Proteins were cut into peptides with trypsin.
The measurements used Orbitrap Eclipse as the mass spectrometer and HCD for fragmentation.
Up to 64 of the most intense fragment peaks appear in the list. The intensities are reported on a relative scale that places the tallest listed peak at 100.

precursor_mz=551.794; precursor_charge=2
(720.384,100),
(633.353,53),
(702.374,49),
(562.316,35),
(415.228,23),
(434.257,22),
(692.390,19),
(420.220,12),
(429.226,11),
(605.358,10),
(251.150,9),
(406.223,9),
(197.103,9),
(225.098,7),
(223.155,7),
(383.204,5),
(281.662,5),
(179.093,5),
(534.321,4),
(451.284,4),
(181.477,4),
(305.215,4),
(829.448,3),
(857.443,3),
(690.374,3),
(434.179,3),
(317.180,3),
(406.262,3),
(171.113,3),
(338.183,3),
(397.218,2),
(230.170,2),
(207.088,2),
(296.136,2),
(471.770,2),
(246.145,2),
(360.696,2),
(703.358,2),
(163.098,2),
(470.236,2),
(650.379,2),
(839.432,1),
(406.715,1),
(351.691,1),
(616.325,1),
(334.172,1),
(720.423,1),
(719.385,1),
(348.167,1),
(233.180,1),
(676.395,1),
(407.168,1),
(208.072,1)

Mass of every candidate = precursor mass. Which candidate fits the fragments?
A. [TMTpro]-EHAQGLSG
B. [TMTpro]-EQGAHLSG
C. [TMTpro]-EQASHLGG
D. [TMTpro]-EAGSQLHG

Option C. Matching b and y ions: 1 for A, 3 for B, 9 for C and 2 for D.

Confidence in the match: 98%
Fragment annotation:
int LG: 171.113
int SH-CO: 197.103
int SH-H2O: 207.088
int HL-CO: 223.155
int SH: 225.098
y3: 246.145
int HL: 251.150
int ASH: 296.136
tag ion: 305.215
int SHL: 338.183
y4: 383.204
a1: 406.262
b5-H2O^2: 420.220
b5^2: 429.226
b1: 434.257
y5: 470.236
a2: 534.321
b2: 562.316
a3: 605.358
b3-NH3: 616.325
b3: 633.353
a4: 692.390
b4-H2O: 702.374
b4-NH3: 703.358
b4: 720.384
a5: 829.448
b5-H2O: 839.432
b5: 857.443